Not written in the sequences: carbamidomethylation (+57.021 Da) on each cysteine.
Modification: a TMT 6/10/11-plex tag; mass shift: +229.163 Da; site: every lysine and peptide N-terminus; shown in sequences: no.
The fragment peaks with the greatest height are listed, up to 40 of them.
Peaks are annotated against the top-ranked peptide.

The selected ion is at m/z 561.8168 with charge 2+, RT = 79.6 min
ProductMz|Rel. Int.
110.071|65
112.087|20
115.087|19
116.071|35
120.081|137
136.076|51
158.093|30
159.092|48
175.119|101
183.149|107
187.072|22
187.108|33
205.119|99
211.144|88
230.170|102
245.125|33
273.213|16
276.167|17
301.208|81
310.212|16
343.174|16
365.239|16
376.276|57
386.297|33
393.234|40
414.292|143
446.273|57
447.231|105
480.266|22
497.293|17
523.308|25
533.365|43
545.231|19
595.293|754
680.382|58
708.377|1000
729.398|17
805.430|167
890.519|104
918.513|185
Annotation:
- 136.08: imm. Y
- 183.15: internal-LP-CO
- 187.11: y2-H2O+
- 205.12: y2+
- 211.14: internal-LP
- 230.17: cleaved tag
- 310.21: internal-PLV
- 365.24: a1+
- 393.23: b1+
- 480.27: b2+
- 595.29: b3+
- 680.38: a4+
- 708.38: b4+
- 805.43: b5+
- 890.52: a6+
- 918.51: b6+
Ranked matches: {"YSDLPLVS": 0.99}
Modified residues: only the fixed ones
Elemental formula: C49[13C]4H84N9[15N]O16
Neutral mass: 1121.619 Da
Termini: one end was not made by the enzyme
Stretches of unproven order: V7-S8

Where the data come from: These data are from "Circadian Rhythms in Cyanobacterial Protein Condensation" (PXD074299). Biological source: Synechococcus elongatus PCC 7942 = FACHB-805. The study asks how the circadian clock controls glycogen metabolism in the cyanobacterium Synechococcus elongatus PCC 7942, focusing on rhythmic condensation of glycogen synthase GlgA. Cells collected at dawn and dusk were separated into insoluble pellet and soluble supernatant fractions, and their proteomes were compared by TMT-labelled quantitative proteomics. Sample details: strain: PCC 7942; time: dawn; extract: insoluble pellet fraction. Proteins were cut into peptides with trypsin. Fragmentation by HCD; spectra measured on Orbitrap Fusion Lumos.